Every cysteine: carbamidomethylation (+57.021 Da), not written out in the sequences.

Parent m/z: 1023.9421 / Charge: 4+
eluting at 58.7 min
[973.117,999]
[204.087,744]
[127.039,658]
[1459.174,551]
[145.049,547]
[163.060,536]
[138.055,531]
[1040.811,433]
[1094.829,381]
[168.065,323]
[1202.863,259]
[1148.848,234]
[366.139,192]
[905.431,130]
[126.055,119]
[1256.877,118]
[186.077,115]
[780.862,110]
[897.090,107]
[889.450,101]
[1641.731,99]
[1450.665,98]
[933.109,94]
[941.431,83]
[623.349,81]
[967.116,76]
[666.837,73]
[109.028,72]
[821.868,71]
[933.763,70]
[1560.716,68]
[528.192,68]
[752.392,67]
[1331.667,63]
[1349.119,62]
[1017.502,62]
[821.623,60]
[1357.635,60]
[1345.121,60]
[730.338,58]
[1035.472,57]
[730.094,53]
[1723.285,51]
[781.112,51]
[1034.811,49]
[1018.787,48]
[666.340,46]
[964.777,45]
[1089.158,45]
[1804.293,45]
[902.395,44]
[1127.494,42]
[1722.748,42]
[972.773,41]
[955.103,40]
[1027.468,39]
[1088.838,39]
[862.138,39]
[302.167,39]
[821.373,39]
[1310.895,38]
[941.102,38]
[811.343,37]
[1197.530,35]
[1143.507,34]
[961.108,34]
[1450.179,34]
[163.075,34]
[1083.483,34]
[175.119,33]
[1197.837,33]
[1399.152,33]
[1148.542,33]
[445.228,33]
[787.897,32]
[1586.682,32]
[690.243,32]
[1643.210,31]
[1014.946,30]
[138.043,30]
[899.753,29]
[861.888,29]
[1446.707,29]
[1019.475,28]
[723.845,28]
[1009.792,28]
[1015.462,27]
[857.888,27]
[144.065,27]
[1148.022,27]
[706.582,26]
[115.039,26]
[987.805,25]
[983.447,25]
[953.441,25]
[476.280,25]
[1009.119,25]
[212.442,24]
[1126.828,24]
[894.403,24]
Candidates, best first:
  LDCRHEN[+1378.4757]NTKDNSIQHEFSLTR (90%)
Modifications: an N-glycan of composition HexNAc2Hex6 on N7; Formula: C163H262N40O80S; Theoretical neutral mass: 4091.7384 Da; Mass error: +0.2 ppm; Intensity explained: 61%; Backbone bonds with an ion: 10 of 21; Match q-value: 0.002
Fragment ions:
ion	m/z
HexNAc fragment	138.06
HexNAc fragment	144.07
HexNAc-2H2O	168.07
y1	175.12
HexNAc-H2O	186.08
HexNAc	204.09
HexHexNAc	366.14
y7++	445.23
y4	476.28
Hex2HexNAc	528.19
y5	623.35
y11++	666.34
y11++ 13C	666.84
y12++	723.85
Y1++++	730.09
Y1++++ 13C	730.34
y6	752.39
Y2++++	780.86
Y2++++ 13C	781.11
y13++	787.90
b6	811.34
Y3++++	821.37
Y3++++ 13C	821.62
Y3++++ 13C2	821.87
Y4++++	861.89
Y4++++ 13C	862.14
y7	889.45
Y5++++	902.40
Y0+++	905.43
Y1+++	973.12
y8	1017.50
Y2+++	1040.81
Y3+++	1094.83
Y4+++	1148.85
Y5+++	1202.86
y11	1331.67
Y0++	1357.64
y12	1446.71
Y1++	1459.17
Y2++	1560.72
Y3++	1641.73
Y4++	1722.75

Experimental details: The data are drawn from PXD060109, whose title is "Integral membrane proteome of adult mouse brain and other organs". Sample origin: Mus musculus. Experimental condition: genotype: wild type; material: forebrain; extract: integral membrane fraction (carbonate-extracted); time: adult. Peptides were generated by digestion with trypsin.